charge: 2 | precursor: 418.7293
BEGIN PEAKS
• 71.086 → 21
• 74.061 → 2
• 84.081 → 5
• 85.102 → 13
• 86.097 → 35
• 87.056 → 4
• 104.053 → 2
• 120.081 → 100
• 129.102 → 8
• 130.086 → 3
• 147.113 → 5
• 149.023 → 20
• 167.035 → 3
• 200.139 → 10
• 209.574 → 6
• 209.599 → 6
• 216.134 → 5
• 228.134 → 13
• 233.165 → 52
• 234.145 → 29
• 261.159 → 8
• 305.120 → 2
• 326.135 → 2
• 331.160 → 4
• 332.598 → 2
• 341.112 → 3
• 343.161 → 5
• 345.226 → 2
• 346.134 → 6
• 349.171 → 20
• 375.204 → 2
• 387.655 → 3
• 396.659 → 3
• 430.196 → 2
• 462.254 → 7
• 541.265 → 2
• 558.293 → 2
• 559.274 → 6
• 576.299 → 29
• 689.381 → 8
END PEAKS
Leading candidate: not identified
Precursor neutral mass: 835.444 Da

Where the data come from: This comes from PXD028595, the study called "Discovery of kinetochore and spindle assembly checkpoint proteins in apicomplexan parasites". The sample comes from Plasmodium berghei anka. Recorded for this sample: strain: ANKA; extract: immunoprecipitation (on-bead digest). Spectra from Q Exactive HF.